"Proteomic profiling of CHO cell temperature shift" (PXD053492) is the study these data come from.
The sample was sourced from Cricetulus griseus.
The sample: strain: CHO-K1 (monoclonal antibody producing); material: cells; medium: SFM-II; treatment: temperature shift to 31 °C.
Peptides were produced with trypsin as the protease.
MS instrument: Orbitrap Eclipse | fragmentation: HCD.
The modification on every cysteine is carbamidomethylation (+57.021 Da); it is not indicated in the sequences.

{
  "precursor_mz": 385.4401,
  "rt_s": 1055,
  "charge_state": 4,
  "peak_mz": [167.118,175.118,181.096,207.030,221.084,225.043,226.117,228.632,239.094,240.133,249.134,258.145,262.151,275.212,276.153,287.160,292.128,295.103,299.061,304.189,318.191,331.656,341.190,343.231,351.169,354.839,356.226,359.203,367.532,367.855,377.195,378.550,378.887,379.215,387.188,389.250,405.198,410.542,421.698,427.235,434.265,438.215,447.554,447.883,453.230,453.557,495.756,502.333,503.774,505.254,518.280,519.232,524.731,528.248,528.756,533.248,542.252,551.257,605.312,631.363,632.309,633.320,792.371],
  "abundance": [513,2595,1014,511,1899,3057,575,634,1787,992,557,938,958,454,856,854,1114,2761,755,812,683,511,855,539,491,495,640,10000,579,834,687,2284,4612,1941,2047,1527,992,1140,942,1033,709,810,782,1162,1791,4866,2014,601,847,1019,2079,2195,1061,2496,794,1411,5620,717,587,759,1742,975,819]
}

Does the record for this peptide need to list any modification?
Nope.

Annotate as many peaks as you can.
175.118 → y1 +R
262.151 → y2 +S
359.203 → y3 +P
228.632 → y4^2 +P
427.235 → y8^2
292.128 → b2 +YQ
421.698 → b6^2
542.252 → b9^2 +PSG
341.190 → y3-18
533.248 → b9-18^2

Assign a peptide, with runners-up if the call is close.
1. YQEQHRPSGPPSR	0.99

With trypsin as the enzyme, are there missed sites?
No, none.